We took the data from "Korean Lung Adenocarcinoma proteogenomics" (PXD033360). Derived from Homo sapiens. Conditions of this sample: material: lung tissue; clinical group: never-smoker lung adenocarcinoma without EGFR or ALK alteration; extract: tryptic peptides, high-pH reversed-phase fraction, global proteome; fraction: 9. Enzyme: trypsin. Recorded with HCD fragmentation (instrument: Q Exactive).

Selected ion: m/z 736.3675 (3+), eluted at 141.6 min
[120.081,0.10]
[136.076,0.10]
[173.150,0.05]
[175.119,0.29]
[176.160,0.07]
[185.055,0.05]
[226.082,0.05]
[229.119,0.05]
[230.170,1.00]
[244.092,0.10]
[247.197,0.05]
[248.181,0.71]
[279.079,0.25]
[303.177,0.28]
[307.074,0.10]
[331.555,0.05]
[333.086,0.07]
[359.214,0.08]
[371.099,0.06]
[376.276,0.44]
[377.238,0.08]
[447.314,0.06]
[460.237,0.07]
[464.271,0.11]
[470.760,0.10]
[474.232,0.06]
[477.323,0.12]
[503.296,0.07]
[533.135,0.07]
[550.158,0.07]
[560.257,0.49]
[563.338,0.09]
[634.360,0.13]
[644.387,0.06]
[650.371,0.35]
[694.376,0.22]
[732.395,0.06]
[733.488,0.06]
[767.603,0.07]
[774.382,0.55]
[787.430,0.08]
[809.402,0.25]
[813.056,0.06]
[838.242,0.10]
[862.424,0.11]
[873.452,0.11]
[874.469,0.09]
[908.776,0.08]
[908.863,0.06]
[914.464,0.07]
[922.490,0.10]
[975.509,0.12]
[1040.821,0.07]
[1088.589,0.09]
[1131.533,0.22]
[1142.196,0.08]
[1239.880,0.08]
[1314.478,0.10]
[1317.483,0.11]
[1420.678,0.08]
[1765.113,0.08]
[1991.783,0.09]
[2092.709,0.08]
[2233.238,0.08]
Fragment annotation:
175.119: y1
303.177: y2
503.296: y4
862.424: y7
975.509: y8
1088.589: y9
1420.678: y12
464.271: b2
563.338: b3
650.371: b4
787.430: b5
474.232: b6^2+
560.257: b8^2+
333.086: int. C(+57.02)GD
120.081: F immonium
230.170: whole tag
Assignment: (+229.16)-SFVSHC(+57.02)GDLLTEEVTQR, almost certain, 98%
Molecular formula: C91[13C]4H152N25[15N]O32S
Theoretical neutral mass: 2206.0891 Da
Precursor mass error: -3.8 ppm
Explained intensity: 37%
Bond coverage: 11 of 16
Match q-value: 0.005
Source protein: HEAT repeat-containing protein 5A (HEATR5A, Q86XA9)
Measured neutral mass: 2206.081 Da
Order not shown by the fragments: S1-F2, G7-D8, T11-E13, V14-T15